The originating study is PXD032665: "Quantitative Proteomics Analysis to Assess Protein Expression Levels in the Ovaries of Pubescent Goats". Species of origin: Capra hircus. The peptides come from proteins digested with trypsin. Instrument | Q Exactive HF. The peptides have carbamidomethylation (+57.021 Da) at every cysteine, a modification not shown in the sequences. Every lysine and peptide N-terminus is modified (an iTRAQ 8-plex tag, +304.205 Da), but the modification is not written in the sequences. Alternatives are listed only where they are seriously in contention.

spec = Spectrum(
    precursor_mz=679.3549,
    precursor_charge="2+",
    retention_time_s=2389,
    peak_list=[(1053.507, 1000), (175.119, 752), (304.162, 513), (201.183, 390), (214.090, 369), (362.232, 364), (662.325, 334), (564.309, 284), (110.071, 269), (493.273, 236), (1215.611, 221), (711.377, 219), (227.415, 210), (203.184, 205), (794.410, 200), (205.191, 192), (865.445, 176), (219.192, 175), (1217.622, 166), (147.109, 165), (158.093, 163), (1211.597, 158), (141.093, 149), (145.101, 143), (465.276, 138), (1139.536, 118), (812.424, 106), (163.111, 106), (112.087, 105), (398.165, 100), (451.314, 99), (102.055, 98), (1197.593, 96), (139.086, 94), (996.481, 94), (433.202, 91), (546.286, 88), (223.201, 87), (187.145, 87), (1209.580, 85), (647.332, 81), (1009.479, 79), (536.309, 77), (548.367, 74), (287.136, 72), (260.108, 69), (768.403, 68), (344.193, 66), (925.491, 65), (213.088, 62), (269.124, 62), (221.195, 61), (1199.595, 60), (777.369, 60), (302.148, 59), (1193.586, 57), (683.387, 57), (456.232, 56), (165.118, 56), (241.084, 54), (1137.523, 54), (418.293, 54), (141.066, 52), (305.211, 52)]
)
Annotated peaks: [(175.119, "y1"), (304.162, "y2"), (433.202, "y3"), (546.286, "y4"), (647.332, "y5"), (794.410, "y6"), (865.445, "y7"), (996.481, "y8"), (362.232, "b1"), (493.273, "b2"), (564.309, "b3"), (711.377, "b4"), (812.424, "b5"), (158.093, "y1-NH3"), (287.136, "y2-NH3"), (777.369, "y6-NH3"), (465.276, "a2"), (536.309, "a3"), (683.387, "a4"), (102.055, "imm E"), (112.087, "imm R-NH3"), (305.211, "tag ion")]
Top candidate: GMAFTLEER
Certainty: near certain
Alternatives: none found
Modified residues: only the fixed ones; Formula: C52[13C]7H96N15[15N]O18S; Theoretical neutral mass: 1356.7014 Da; Matched intensity: 40%; Precursor neutral mass: 1356.695 Da; Stretches of unproven order: none